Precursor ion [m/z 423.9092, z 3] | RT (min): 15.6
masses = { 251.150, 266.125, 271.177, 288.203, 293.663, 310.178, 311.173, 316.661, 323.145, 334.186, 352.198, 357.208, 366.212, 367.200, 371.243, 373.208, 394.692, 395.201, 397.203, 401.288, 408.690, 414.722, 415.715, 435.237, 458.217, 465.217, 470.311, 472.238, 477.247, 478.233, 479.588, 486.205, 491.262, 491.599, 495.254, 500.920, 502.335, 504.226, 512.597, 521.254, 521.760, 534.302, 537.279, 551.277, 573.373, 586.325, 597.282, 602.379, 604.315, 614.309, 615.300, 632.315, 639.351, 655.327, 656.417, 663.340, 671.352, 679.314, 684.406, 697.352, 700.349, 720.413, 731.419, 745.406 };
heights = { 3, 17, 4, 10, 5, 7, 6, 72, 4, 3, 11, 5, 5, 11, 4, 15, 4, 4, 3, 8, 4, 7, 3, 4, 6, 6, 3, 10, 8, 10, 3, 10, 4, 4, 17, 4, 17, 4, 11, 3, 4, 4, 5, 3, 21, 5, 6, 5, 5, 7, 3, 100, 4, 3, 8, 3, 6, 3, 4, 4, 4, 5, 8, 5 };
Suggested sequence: VKEDPQATLIR (very strong)
Modifications: none
Molecular formula: C55H96N16O18
Precursor error: -2.4 ppm
Share of listed intensity explained: 14%
Species: Myxococcus xanthus
Precursor neutral mass: 1268.706 Da
Stretches of unproven order: V1-D4, P5-Q6, I10-R11
Ion assignments: 288.203 -> y2; 401.288 -> y3; 502.335 -> y4; 573.373 -> y5; 472.238 -> b4; 697.352 -> b6; 271.177 -> y2-NH3; 684.406 -> y6-NH3

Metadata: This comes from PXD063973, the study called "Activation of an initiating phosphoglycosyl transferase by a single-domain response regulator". In terms of species, the sample is from Myxococcus xanthus DK 1622. Sample details: strain: DK1622 background; material: cells. For digestion, trypsin was used. Fragmentation: HCD; instrument: Orbitrap Exploris 480.